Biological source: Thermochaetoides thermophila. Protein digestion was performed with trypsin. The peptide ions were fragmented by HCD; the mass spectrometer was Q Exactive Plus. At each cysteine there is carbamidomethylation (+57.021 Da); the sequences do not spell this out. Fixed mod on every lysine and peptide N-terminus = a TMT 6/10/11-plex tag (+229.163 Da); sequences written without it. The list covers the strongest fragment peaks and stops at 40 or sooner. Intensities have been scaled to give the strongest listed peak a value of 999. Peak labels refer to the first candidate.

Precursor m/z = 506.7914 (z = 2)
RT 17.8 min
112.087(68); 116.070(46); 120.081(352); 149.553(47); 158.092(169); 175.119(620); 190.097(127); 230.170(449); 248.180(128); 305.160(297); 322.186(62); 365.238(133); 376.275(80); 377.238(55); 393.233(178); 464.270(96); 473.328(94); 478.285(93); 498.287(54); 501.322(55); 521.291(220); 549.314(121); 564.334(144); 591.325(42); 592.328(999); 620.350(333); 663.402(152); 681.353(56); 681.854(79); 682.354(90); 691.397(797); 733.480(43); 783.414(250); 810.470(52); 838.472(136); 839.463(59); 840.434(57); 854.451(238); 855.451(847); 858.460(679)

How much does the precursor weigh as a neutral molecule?
Mass (neutral) 1011.568 Da, computed as (m/z − 1.00728) × 2.

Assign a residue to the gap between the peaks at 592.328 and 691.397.
The peaks are 99.069 apart, matching valine (V) with residue mass 99.068.

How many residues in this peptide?
It has 7 residues.

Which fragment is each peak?
112.087 imm R-NH3 | 120.081 imm F | 158.092 y1-NH3 | 175.119 y1 | 230.170 intact tag | 305.160 y2-NH3 | 322.186 y2 | 365.238 a1 | 393.233 b1 | 464.270 b2 | 521.291 b3 | 549.314 y5 | 564.334 a4 | 592.328 b4 | 620.350 y6 | 663.402 a5 | 691.397 b5 | 810.470 a6 | 838.472 b6

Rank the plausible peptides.
YAGAVFR
Assignment confidence: 0.99

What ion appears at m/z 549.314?
m/z 549.314 is labelled y5, which refers to the last 5 residues (GAVFR), charge 1+.

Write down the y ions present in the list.
y1, y2, y5 and y6.

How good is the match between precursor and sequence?
Error -2.2 ppm vs. calculated m/z 506.7925.